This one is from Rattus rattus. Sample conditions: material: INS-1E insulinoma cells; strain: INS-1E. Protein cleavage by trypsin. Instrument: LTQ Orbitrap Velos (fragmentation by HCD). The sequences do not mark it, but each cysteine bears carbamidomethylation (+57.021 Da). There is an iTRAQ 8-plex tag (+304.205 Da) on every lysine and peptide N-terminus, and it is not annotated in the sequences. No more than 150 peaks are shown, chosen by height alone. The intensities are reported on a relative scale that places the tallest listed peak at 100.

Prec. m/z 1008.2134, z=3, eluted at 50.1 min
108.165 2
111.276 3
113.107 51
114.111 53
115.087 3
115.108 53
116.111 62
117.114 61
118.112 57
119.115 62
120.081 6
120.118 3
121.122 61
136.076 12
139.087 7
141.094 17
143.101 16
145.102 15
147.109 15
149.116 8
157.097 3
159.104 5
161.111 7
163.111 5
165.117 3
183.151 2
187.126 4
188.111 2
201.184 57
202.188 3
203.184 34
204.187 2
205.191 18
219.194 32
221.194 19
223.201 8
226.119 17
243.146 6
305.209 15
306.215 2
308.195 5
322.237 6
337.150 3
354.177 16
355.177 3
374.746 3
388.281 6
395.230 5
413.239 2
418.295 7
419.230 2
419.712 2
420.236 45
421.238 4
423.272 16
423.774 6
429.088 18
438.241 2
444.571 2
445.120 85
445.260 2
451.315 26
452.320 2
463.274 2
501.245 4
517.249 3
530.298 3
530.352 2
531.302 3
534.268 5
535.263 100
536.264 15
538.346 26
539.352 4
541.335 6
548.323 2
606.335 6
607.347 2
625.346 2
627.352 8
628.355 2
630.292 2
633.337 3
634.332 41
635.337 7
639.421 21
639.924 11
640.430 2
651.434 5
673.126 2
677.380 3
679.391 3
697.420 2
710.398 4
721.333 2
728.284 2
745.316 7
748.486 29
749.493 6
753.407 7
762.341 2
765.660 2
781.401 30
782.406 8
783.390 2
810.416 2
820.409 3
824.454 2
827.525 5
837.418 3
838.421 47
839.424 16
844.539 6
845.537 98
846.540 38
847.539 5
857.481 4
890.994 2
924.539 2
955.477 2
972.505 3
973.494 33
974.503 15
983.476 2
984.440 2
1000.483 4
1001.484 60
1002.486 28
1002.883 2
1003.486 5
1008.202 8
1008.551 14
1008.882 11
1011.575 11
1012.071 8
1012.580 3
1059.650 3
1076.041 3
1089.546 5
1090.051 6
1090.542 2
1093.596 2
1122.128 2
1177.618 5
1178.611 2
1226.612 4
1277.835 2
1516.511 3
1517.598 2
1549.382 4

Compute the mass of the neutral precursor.
The value is 3021.618 Da, the product of (m/z − 1.00728) and 3.

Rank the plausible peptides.
DDVFGYPQQFEDKPPLSK [very strong]

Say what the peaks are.
m/z 451.315: y1
m/z 538.346: y2
m/z 651.434: y3
m/z 748.486: y4
m/z 374.746: y4^2
m/z 845.537: y5
m/z 423.272: y5^2
m/z 1277.835: y6
m/z 639.421: y6^2
m/z 1011.575: y12^2
m/z 420.236: b1
m/z 535.263: b2
m/z 634.332: b3
m/z 781.401: b4
m/z 838.421: b5
m/z 1001.484: b6
m/z 1089.546: b13^2
m/z 827.525: y5-H2O
m/z 517.249: b2-H2O
m/z 820.409: b5-H2O
m/z 983.476: b6-H2O
m/z 606.335: a3
m/z 753.407: a4
m/z 810.416: a5
m/z 973.494: a6
m/z 1008.202: precursor^3
m/z 226.119: PQ internal
m/z 308.195: PPL internal
m/z 354.177: PQQ internal
m/z 395.230: PPLS internal
m/z 501.245: PQQF internal
m/z 530.352: KP internal
m/z 630.292: PQQFE internal
m/z 677.380: EDK internal
m/z 745.316: PQQFED internal
m/z 824.454: FEDK internal
m/z 136.076: Imm-Y
m/z 305.209: cleaved tag
m/z 113.107: reporter
m/z 114.111: reporter
m/z 115.108: reporter
m/z 116.111: reporter
m/z 117.114: reporter
m/z 118.112: reporter
m/z 119.115: reporter
m/z 120.118: reporter
m/z 121.122: reporter
m/z 306.215: cleaved tag 13C
m/z 355.177: PQQ internal 13C
m/z 421.238: b1 13C
m/z 423.774: y5^2 13C
m/z 452.320: y1 13C
m/z 536.264: b2 13C
m/z 539.352: y2 13C
m/z 607.347: a3 13C
m/z 635.337: b3 13C
m/z 639.924: y6^2 13C
m/z 640.430: y6^2 13C2
m/z 749.493: y4 13C
m/z 782.406: b4 13C
m/z 839.424: b5 13C
m/z 846.540: y5 13C
m/z 847.539: y5 13C2
m/z 974.503: a6 13C
m/z 1002.486: b6 13C
m/z 1003.486: b6 13C2
m/z 1008.551: precursor^3 13C
m/z 1008.882: precursor^3 13C2
m/z 1012.071: y12^2 13C
m/z 1012.580: y12^2 13C2
m/z 1090.051: b13^2 13C
m/z 1090.542: b13^2 13C2

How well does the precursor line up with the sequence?
A theoretical m/z of 1008.2145 puts the error at -1.1 ppm.

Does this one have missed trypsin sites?
No site was missed.